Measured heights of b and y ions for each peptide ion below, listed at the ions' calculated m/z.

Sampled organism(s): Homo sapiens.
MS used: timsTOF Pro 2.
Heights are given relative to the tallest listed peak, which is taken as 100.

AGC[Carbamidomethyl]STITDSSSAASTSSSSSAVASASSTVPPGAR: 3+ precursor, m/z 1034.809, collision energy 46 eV
1209.5052: 33 (b13)
1138.4681: 10 (b12)
1100.5695: 40 (y12)
1029.5323: 39 (y11)
980.3989: 25 (b10)
893.3669: 38 (b9)
871.4632: 34 (y9)
784.4312: 22 (y8)
697.3992: 30 (y7)
691.3080: 54 (b7)
596.3515: 60 (y6)
497.2831: 100 (y5)
400.2303: 61 (y4)

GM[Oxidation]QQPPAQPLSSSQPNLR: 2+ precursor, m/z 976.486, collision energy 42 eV
1491.7914: 6 (y14)
1098.5902: 86 (y10)
854.3825: 51 (b8)
801.4213: 55 (y7)
627.3573: 42 (y5)
558.2341: 100 (b5)
499.2987: 96 (y4)
461.1813: 53 (b4)

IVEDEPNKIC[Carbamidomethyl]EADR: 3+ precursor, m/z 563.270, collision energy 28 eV
1102.5310: 20 (y9)
1005.4782: 24 (y8)
891.4353: 24 (y7)
787.8594: 65 (y13++)
763.3403: 38 (y6)
738.3252: 36 (y12++)
683.3246: 9 (b6)
673.8039: 45 (y11++)
650.2562: 29 (y5)
616.2904: 78 (y10++)
551.7691: 100 (y9++)
457.2293: 6 (b4)
446.2213: 37 (y7++)
325.6318: 50 (y5++)
213.1598: 29 (b2)

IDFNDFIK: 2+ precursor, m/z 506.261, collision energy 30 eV
898.4305: 100 (y7)
783.4036: 98 (y6)
636.3351: 51 (y5)
605.2566: 68 (b5)
490.2296: 65 (b4)
407.2653: 69 (y3)
376.1867: 81 (b3)

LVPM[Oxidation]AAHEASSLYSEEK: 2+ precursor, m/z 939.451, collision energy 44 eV
1013.4786: 62 (y9)
942.4415: 53 (y8)
865.4236: 80 (b8)
736.3810: 39 (b7)
599.3221: 37 (b6)
492.2300: 79 (y4)
405.1980: 100 (y3)

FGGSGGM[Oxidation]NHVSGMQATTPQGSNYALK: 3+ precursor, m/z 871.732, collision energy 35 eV
1636.6842: 19 (b17)
1535.6366: 23 (b16)
1434.5889: 27 (b15)
1250.6376: 40 (y12)
1235.4932: 30 (b13)
1234.0419: 40 (b25++)
1205.0497: 19 (y24++)
1179.6005: 44 (y11)
1141.9813: 43 (b23++)
1133.0229: 41 (y22++)
1078.5527: 27 (y10)
1047.4313: 38 (b11)
977.5051: 60 (y9)
960.3992: 46 (b10)
880.4523: 23 (y8)
818.8458: 90 (b17++)
768.3219: 52 (b16++)
755.3719: 17 (y14++)
752.3937: 22 (y7)
717.7981: 45 (b15++)
695.3723: 6 (y6)
682.2795: 63 (b14++)
618.2502: 63 (b13++)
539.7800: 47 (y10++)
524.2192: 43 (b11++)
489.2562: 100 (y9++)
406.1721: 32 (b5)
331.2340: 39 (y3)
260.1969: 38 (y2)

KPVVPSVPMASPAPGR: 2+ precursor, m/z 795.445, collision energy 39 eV
1364.7355: 38 (y14)
1265.6671: 39 (y13)
1166.5986: 10 (y12)
883.4454: 24 (y9)
786.3927: 100 (y8)
707.4450: 23 (b7)
584.3151: 52 (y6)
424.2918: 37 (b4)

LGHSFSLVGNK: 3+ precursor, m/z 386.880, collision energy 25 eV
742.3882: 100 (b7)
629.3042: 56 (b6)
542.2722: 80 (b5)
530.3297: 92 (y5)
523.2749: 77 (y10++)
417.2456: 75 (y4)
395.2037: 56 (b4)
318.1772: 73 (y3)
308.1717: 47 (b3)